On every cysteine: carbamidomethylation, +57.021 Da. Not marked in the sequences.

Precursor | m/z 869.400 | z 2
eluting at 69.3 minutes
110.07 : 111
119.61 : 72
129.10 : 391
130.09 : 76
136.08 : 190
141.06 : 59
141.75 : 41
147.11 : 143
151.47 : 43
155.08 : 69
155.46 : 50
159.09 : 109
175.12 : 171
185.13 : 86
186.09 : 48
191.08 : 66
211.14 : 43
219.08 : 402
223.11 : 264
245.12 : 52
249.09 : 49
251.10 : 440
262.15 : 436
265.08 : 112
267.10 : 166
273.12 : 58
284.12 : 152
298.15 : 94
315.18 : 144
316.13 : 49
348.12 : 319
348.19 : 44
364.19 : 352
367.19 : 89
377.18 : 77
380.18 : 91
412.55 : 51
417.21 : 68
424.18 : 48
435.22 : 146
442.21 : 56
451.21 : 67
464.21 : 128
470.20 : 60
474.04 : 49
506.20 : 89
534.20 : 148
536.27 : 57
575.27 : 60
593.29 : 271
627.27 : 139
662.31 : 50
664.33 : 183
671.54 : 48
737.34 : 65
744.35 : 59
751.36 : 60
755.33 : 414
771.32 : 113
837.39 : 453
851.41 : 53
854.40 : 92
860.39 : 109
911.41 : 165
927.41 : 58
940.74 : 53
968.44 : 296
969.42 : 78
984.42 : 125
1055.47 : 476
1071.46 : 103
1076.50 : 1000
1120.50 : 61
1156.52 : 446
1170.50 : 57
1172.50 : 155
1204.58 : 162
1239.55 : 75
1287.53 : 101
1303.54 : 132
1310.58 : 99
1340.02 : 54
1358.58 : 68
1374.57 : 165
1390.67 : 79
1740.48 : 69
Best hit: M[Oxidation]AEWKPWEAPEGYK 0.95
Elemental formula: C81H112N18O23S; Monoisotopic mass: 1736.7868 Da; Intensity explained: 39%; Bonds covered: 8 of 13; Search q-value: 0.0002; Protein's organism: Marchantia polymorpha; Precursor neutral mass: 1736.785 Da; Stretches of unproven order: M1-A2, P6-E8, P10-E11, G12-Y13
Peaks accounted for: 1076.50 y9 | 837.39 p-64(2+) | 219.08 b2 | 129.10 y1-18 | 348.12 b3 | 593.29 y5 | 136.08 Imm-Y | 664.33 y6 | 1204.58 y10 | 284.12 b3-64 | 534.20 b4 | 147.11 y1 | 464.21 b7-18(2+) | 159.09 Imm-W | 860.39 p-18(2+) | 367.19 y3 | 506.20 a4 | 1390.67 y11 | 130.09 y1-17 | 155.08 b2-64 | 191.08 a2 | 470.20 b4-64 | 751.36 y12-18(2+) | 927.41 b7-18 | 662.31 b5
Another precursor seems to contribute: SYLAM[Oxidation]TSGGVGAYSDSR/2 at m/z 869.39, with 175.12 y1 | 251.10 b2 | 262.15 y2 | 364.19 b3 | 377.18 y3 | 435.22 b4 | 627.27 y5 | 755.33 y7 | 854.40 y8 | 911.41 y9 | 968.44 y10 | 1055.47 y11 | 1156.52 y12

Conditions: The sample originates from Marchantia polymorpha. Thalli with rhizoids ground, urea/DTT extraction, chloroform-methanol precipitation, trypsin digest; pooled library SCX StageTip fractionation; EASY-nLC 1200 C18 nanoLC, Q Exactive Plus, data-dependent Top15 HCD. Recorded for this sample: run type: fraction series; material: thallus with rhizoids; pooled conditions: Tak-1, Tak-2, Mpfer-1, Mpmri-1; extract: strong cation exchange fractionation; fraction: SCX fraction 8. The proteins underwent trypsin digestion. Data were collected with HCD fragmentation on Q Exactive Plus.